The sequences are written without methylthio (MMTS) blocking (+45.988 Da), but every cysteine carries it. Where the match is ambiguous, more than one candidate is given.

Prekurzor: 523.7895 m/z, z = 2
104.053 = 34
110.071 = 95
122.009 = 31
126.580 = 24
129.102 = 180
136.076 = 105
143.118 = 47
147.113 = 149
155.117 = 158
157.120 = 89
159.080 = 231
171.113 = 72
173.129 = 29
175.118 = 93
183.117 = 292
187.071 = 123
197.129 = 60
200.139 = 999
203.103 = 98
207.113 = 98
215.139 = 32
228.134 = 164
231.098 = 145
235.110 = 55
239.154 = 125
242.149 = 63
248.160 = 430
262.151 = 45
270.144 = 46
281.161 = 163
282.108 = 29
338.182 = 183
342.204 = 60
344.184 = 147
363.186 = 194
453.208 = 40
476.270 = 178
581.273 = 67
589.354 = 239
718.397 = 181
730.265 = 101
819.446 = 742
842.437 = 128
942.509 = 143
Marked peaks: y1 = 147.113, y2 = 248.160, y3 = 363.186, y4 = 476.270, y5 = 589.354, y6 = 718.397, y7 = 819.446, b2 = 228.134, y1-18 = 129.102, a2 = 200.139, int. IT-18 = 197.129, int. TE-28 = 203.103, int. IT = 215.139, int. TE = 231.098, int. LLD = 342.204, int. ITE = 344.184
Assignment: NITELLDTK
Conf.: 99%
PTMs: none | Calculated mass: 1045.5655 Da | Mass error: -1.0 ppm | Matched intensity: 60% | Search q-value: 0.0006 | Neutral mass: 1045.564 Da

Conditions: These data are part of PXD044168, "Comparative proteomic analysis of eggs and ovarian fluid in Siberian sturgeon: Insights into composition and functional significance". The biological source of the sample is Acipenser baerii. Enzyme used for proteolysis: trypsin. Acquisition instrument: Orbitrap Exploris 480.